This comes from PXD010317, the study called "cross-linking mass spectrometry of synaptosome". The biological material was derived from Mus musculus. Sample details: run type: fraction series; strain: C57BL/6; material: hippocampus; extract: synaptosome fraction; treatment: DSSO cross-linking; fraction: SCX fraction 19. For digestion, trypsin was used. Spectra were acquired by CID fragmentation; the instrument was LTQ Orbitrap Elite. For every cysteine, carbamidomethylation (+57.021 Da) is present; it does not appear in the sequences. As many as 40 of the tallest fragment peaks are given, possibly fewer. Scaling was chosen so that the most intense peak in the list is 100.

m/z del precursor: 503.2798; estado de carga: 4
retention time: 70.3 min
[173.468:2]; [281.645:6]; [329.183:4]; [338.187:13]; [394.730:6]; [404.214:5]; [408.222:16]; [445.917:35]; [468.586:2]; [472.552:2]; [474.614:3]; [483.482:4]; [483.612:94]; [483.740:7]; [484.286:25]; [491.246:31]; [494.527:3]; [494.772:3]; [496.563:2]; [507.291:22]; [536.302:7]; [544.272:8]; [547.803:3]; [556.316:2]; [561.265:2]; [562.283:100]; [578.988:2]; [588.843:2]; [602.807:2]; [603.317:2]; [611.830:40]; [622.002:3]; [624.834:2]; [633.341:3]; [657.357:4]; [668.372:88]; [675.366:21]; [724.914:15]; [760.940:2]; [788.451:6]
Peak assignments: y3 +QEK = 404.214, y4 +S = 491.246, y5 +A = 562.283, y5++ = 281.645, y6 +L = 675.366, y6++ = 338.187, y7 +L = 788.451, y7++ = 394.730, b10++ = 547.803, b11++ +Q = 611.830, b11+++ = 408.222, b12++ +L = 668.372, b12+++ = 445.917, b13++ +L = 724.914, b13+++ = 483.612, b14+++ +A = 507.291, b15+++ +S = 536.302, b16+++ +Q = 578.988, b17+++ +E = 622.002, y5-H2O = 544.272, y6-H2O = 657.357, y6-H2O++ = 329.183, b11-NH3++ = 603.317
Proposed peptide: LLNKPREDGAQLLASQEK
Probability: 90%
Intensity explained: 89%
Cleavages seen: 8 of 17
Protein match: Large ribosomal subunit protein mL65 (Mrps30, Q9D0G0)
Residues: 419-436
Protein's organism: Mus musculus
Observed mass: 2009.090 Da
Specificity: one end was not made by the enzyme
Residues the ladder does not order: L1-A10